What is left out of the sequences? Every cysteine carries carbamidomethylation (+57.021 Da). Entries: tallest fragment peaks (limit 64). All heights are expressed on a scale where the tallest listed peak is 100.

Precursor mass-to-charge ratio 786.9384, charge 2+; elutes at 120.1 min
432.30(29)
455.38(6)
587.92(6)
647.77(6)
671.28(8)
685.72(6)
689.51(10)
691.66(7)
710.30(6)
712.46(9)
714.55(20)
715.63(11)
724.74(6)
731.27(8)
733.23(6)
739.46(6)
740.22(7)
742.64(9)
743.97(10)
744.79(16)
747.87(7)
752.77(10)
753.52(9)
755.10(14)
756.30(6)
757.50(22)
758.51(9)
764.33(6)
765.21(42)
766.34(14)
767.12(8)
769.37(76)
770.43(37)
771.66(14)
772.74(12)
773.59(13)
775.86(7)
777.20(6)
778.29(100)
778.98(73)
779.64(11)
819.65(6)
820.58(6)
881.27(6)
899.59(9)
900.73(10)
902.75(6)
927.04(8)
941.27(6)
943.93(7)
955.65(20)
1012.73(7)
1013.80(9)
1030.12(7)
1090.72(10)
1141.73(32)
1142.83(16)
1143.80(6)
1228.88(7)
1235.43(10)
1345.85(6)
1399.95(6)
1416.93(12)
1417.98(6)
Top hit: RAAAITSDILESLGR
Est. probability: 99%
Not ruled out: n/a
Mods: none; Chemical formula: C66H117N21O23; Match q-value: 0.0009; Residues whose order the peaks leave open: A3-I5, T6-S7, D8-I9, L13-R15
Assigned peaks: 432.30 [y4], 455.38 [a5], 778.29 [precursor-H2O^2+], 899.59 [b9], 902.75 [y8], 1012.73 [b10], 1090.72 [y10], 1141.73 [b11], 1142.83 [b11 isotope], 1228.88 [b12], 1345.85 [y13], 1399.95 [y14-NH3], 1416.93 [y14], 1417.98 [y14 isotope]

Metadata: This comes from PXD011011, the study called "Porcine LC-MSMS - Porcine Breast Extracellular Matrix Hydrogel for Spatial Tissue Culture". Organism(s): Sus scrofa domesticus. Conditions of this sample: material: decellularized breast fatty tissue extracellular matrix. Digestion was done with trypsin. What were the spectra measured on? LTQ Orbitrap Elite. Fragment m/z values are accurate only to about 0.5.